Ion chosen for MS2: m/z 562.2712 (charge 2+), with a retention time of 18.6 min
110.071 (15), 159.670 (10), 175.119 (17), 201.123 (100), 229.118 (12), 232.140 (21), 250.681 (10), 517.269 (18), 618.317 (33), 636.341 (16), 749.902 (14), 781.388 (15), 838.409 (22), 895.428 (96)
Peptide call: DIGGYTGLDGR
Chance of being right: 99%
Lower-ranked matches: nothing close
Monoisotopic mass: 1122.5306 Da; Error: -2.4 ppm; Matched intensity: 84%; Protein match: Protein-tyrosine-phosphatase (CPZ25_018965, A0A4P9CCE5); Residues: 81-91; Species: Eubacterium maltosivorans; Precursor neutral mass: 1122.528 Da
Assignments:
175.119 → y1
201.123 → a2
229.118 → b2
232.140 → y2
517.269 → y5
618.317 → y6
781.388 → y7
838.409 → y8
895.428 → y9

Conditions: The biological source of the sample is Eubacterium maltosivorans. Recorded for this sample: material: cells; medium: basal medium with 2.5 g/L peptone and 2.5 g/L yeast extract; time: late exponential phase. Enzyme: trypsin. Measured on Orbitrap Exploris 480 (HCD).